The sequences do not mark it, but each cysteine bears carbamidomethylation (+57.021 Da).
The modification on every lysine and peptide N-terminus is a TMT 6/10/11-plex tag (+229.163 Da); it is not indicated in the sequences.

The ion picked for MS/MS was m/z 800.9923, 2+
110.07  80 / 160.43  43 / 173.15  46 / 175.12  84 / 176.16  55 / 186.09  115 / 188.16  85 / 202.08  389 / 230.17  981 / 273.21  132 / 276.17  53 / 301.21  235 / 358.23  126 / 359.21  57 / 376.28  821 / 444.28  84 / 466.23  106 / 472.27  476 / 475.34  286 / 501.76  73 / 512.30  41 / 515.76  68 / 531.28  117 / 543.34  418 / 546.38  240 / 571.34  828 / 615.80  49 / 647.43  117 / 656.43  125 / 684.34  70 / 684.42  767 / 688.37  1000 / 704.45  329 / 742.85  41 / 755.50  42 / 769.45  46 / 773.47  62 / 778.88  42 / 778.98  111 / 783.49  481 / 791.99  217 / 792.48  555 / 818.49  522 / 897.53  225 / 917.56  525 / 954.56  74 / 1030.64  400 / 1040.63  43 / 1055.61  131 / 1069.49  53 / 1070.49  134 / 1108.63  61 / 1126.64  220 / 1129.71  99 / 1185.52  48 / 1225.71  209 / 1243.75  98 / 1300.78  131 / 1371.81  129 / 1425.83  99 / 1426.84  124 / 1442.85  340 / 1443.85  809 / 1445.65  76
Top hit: AGNVIVNGTAVK
Posterior probability: 0.99
Lower-ranked matches: none in contention
Modifications: only the fixed ones
Molecular formula: C65[13C]8H127N17[15N]2O20
Calculated monoisotopic mass: 1599.9714 Da
Precursor error: -0.8 ppm
Bonds covered: 11 of 11
Source protein: Pseudouridine synthase (EU348_14015, A0A411DTX6)
Location: 52-63
Residues whose order the peaks leave open: none
Fragment matches:
230.17,tag ion
571.34,b(4)
376.28,y(1)
684.42,b(5)
792.48,precursor-NH3^2+
917.56,y(7)
818.49,y(6)
783.49,b(6)
472.27,b(3)
543.34,a(4)
1030.64,y(8)
704.45,y(5)
475.34,y(2)
546.38,y(3)
301.21,b(1)
897.53,b(7)
1126.64,b(10)
791.99,precursor-H2O^2+
1225.71,b(11)
273.21,a(1)
1055.61,b(9)
1300.78,y(11)
358.23,b(2)
656.43,a(5)
647.43,y(4)
1129.71,y(9)
1243.75,y(10)
444.28,a(3)
954.56,b(8)
1108.63,b(10)-H2O
755.50,a(6)

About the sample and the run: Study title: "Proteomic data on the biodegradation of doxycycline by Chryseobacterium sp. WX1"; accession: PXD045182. Biological source: Chryseobacterium sp. P567. Conditions of this sample: strain: WX1; material: cells; time: 24 h; medium: doxycycline degradation medium. enzyme=trypsin. Fragment spectra were generated by HCD and measured on Orbitrap Exploris 480.